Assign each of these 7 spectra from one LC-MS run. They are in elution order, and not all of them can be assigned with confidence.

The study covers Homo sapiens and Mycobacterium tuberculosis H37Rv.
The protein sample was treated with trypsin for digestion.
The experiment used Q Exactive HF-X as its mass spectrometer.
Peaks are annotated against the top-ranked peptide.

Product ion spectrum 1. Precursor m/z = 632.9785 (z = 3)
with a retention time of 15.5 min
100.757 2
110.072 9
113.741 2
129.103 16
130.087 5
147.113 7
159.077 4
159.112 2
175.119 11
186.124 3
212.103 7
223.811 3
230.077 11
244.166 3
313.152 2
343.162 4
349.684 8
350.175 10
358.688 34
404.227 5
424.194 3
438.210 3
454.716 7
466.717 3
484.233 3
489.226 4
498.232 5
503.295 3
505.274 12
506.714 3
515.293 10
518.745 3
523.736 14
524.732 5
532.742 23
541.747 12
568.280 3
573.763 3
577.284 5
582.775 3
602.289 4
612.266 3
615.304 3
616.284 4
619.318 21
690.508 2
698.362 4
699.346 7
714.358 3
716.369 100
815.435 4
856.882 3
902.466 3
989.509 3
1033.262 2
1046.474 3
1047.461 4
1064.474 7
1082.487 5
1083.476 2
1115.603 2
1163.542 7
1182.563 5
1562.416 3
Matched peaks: 716.369 = y7; 358.688 = y7^2; 532.742 = b9-18^2; 619.318 = y6; 505.274 = y5; 541.747 = b9^2; 175.119 = y1; 230.077 = b2; 350.175 = y7-17^2; 110.072 = imm H; 349.684 = y7-18^2; 454.716 = b7^2; 1064.474 = b9-18; 1163.542 = b10-18; 212.103 = internal PN; 699.346 = y7-17; 404.227 = y4; 1082.487 = b9; 498.232 = b8^2; 698.362 = y7-18; 343.162 = b3; 159.077 = internal TG; 815.435 = y8; 489.226 = b8-18^2; 602.289 = y6-17; 989.509 = y10; 902.466 = y9; 438.210 = internal HK(+57.02)D; 313.152 = internal PNT
Leading candidate: DNLQHK(+57.02)DSSVPNTGTAR - 45% / DNLQH(+57.02)KDSSVPNTGTAR - 25% / another sequence or form - 30%
Localization is not certain.

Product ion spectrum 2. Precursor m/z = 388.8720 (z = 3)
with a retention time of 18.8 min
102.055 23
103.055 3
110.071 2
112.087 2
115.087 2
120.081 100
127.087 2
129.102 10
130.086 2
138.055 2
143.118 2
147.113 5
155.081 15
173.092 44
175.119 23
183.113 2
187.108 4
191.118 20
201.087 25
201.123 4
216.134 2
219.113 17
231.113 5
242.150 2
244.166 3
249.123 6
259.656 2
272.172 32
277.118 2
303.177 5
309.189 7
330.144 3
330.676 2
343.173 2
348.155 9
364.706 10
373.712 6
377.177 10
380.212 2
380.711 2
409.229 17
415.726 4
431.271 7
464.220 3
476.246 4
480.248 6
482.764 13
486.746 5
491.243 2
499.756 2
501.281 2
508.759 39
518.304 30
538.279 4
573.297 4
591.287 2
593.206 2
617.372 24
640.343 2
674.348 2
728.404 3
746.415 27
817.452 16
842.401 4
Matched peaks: no assignments
Leading candidate: unknown

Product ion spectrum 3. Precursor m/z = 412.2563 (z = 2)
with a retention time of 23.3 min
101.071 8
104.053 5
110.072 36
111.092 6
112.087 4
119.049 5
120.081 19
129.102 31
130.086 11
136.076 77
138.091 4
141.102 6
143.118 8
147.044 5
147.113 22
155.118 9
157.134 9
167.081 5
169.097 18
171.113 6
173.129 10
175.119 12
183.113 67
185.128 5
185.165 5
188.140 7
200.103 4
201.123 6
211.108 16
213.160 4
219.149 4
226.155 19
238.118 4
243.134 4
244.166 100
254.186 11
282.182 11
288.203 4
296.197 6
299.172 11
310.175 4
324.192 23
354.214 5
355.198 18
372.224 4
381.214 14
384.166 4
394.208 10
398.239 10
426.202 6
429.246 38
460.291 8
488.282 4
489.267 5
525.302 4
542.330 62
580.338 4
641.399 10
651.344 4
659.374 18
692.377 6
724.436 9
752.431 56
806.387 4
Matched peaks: 244.166 = y2; 183.113 = b2; 542.330 = y5; 429.246 = y4; 129.102 = y1-18; 147.113 = y1; 226.155 = y2-18; 355.198 = y3-17; 254.186 = a3; 299.172 = internal LGQ; 282.182 = b3; 130.086 = y1-17; 398.239 = internal VLGQ; 641.399 = y6; 724.436 = y7; 155.118 = a2; 101.071 = imm Q; 143.118 = internal LG-28; 296.197 = internal T(-18.01)VL; 171.113 = internal LG; 354.214 = y3-18; 185.165 = internal VL-28; 525.302 = y5-17; 372.224 = y3; 213.160 = internal VL
Leading candidate: VT(-18.01)VLGQPK - 90%
Mass error: +2.1 ppm | Bond coverage: 7 of 7

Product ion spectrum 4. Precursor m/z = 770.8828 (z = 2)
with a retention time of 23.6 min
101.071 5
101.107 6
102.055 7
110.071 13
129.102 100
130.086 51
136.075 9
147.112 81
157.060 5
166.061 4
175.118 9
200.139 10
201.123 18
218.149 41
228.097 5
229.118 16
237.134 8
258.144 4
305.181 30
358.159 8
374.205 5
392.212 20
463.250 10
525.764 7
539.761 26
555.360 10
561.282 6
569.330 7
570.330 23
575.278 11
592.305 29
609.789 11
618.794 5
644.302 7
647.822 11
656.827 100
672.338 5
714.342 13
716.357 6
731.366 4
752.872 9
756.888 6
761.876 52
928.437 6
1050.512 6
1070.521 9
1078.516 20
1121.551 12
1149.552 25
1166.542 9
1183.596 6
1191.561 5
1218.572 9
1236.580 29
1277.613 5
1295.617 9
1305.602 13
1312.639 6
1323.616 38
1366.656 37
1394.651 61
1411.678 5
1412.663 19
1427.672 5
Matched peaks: 129.102 = y1-18; 656.827 = y12^2; 147.112 = y1; 1394.651 = b13; 761.876 = p-18^2; 130.086 = y1-17; 218.149 = y2; 1323.616 = b12; 1366.656 = a13; 305.181 = y3; 1236.580 = b11; 592.305 = y11^2; 539.761 = b9^2; 1149.552 = b10; 392.212 = y4; 1078.516 = b9; 201.123 = a2; 229.118 = b2; 1305.602 = b12-18; 714.342 = y13^2; 1121.551 = a10; 609.789 = b11-18^2; 575.278 = b10^2; 647.822 = y12-18^2; 463.250 = y5; 200.139 = y2-18; 1218.572 = b11-18; 1295.617 = y12-17; 1070.521 = y10; 358.159 = b3; 102.055 = imm E; 1183.596 = y11; 101.107 = imm K; 1312.639 = y12; 1050.512 = a9; 1427.672 = y13; 374.205 = y4-18; 618.794 = b11^2
Leading candidate: LDELRDEGKASSAK and a sodium ion in place of a proton (+21.982 Da), position not fixed by the fragments - 90%

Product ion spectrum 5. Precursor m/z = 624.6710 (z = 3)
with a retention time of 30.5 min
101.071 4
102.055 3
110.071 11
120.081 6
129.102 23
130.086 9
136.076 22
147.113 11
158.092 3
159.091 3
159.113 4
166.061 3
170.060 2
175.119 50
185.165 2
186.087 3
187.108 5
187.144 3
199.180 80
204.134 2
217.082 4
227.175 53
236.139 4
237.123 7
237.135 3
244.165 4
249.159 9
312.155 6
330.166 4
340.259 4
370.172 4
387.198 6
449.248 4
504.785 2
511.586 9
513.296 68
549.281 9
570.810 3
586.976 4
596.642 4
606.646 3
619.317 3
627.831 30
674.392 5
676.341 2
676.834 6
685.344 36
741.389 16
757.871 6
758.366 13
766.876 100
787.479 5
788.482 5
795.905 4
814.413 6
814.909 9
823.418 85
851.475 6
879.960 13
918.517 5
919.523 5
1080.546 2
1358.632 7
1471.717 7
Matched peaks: 766.876 = y13^2; 823.418 = y14^2; 199.180 = a2; 513.296 = y9^2; 227.175 = b2; 175.119 = y1; 685.344 = y12^2; 627.831 = y11^2; 136.076 = imm Y; 741.389 = y7; 758.366 = y13-17^2; 879.960 = y15^2; 511.586 = y13^3; 814.909 = y14-17^2; 549.281 = y14^3; 757.871 = y13-18^2; 676.834 = y12-17^2; 814.413 = y14-18^2; 387.198 = y3; 340.259 = b3; 586.976 = y15^3; 370.172 = y3-17; 449.248 = y8^2; 570.810 = y10^2; 158.092 = y1-17; 619.317 = y11-17^2; 504.785 = y9-17^2; 676.341 = y12-18^2
Leading candidate: LLIYDNN(+0.98)KRPSGIPDR - 98%
Mass error: +0.6 ppm | Bond coverage: 11 of 15

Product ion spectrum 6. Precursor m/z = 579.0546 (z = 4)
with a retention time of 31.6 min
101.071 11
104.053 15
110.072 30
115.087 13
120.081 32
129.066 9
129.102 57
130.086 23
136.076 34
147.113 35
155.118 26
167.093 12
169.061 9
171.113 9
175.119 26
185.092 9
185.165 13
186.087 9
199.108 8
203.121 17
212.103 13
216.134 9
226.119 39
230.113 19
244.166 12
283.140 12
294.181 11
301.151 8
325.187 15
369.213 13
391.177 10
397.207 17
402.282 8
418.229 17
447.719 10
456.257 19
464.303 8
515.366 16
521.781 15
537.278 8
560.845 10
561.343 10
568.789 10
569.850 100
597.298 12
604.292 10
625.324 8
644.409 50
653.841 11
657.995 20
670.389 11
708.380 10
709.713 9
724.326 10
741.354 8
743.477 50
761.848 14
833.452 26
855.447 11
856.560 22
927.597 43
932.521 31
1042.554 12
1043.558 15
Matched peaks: no assignments
Leading candidate: none found

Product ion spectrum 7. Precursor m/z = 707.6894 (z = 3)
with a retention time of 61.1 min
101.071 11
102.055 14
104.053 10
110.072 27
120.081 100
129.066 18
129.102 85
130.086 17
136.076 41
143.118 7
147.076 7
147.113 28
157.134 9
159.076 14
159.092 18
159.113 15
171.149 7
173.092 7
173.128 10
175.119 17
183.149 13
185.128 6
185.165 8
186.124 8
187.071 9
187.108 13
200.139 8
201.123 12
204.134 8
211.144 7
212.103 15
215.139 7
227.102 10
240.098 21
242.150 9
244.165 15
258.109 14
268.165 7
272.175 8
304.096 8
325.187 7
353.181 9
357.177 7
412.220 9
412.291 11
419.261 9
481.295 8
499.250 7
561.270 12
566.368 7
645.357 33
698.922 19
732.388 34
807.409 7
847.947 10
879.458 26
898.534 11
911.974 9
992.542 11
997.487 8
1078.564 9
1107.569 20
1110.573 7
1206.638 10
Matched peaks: 120.081 = imm F; 129.102 = y1-18; 732.388 = y6; 645.357 = y5; 147.113 = y1; 879.458 = y7; 240.098 = b2-18; 1107.569 = y9; 130.086 = y1-17; 102.055 = a1; 258.109 = b2; 101.071 = imm Q; 992.542 = y8; 104.053 = imm M; 1206.638 = y10; 353.181 = b3-18; 419.261 = y3; 412.220 = internal PEK(+57.02); 304.096 = internal DMG; 499.250 = b4; 357.177 = internal LQD
Leading candidate: EQLQDMGLVDLFSPEK(+57.02)SK - 70% / EQLQDMGLVDLFSPEKSK(+57.02) - 5% / another sequence or form - 25%
Localization is not certain.